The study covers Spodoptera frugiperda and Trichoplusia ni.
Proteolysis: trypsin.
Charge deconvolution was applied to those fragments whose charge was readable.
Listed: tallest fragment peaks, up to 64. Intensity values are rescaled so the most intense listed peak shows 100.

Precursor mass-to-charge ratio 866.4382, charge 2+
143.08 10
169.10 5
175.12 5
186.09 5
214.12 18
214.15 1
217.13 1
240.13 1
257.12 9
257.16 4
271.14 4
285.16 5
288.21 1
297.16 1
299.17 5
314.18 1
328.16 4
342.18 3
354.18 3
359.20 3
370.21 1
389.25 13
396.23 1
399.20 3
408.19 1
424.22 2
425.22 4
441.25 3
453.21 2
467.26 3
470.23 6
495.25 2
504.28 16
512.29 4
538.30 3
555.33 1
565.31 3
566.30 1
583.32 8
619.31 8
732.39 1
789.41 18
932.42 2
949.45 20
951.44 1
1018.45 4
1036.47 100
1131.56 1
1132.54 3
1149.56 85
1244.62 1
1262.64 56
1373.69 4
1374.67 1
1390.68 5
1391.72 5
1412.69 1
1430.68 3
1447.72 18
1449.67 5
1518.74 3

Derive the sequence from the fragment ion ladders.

In neutral form, the 2+ precursor at m/z 866.4382 has a mass of 1730.862 Da.

y ions: C-terminus first, starting mass water plus a proton (19.018):
y1 175.12: +156.10 = R
y2 288.21: +113.09 = L/I
y3 389.25: +101.04 = T
y4 504.28: +115.03 = D
y5 619.31: +115.03 = D
y6 732.39: +113.08 = L/I
y7 789.41: +57.02 = G
y8 949.45: +160.04 = C(+57.02)
y9 1036.47: +87.02 = S
y10 1149.56: +113.09 = L/I
y11 1262.64: +113.08 = L/I
y13 1447.72: +185.08 = maybe A + N, or G + Q; order not shown
Going from the last y ion to the whole peptide (MH+): 284.15 = maybe Q + R; order not shown

Reading the b ions from the N-terminus, with a proton (1.007) as the start:
b2 143.08: +142.07 = perhaps A + A
b3 214.12: +71.04 = A
b4 285.16: +71.04 = A
b5 342.18: +57.02 = G
b6 470.23: +128.05 = Q
b7 583.32: +113.09 = L/I

Partial sequence: [142.07 Da]AAGQLLSC[Carbamidomethyl]GLDDTLR. L is written for L/I.

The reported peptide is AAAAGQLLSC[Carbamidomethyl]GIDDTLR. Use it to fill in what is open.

AA accounts for the 142.07 gap (calc. 142.074).
The peptide's calculated mass is 1730.862 Da.

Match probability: 0.99
Marked peaks: 143.08 = b2 | 175.12 = y1 | 186.09 = GQ internal | 214.12 = b3 | 257.12 = AGQ internal | 257.16 = a4 | 271.14 = AAAG internal | 285.16 = b4 | 288.21 = y2 | 299.17 = GQL internal | 314.18 = a5 | 328.16 = AAGQ internal | 342.18 = b5 | 370.21 = AGQL internal | 389.25 = y3 | 453.21 = b6-NH3 | 470.23 = b6 | 504.28 = y4 | 565.31 = b7-H2O | 566.30 = b7-NH3 | 583.32 = b7 | 619.31 = y5 | 732.39 = y6 | 789.41 = y7 | 932.42 = y8-NH3 | 949.45 = y8 | 1018.45 = y9-H2O | 1036.47 = y9 | 1131.56 = y10-H2O | 1132.54 = y10-NH3 | 1149.56 = y10 | 1244.62 = y11-H2O | 1262.64 = y11 | 1430.68 = y13-NH3 | 1447.72 = y13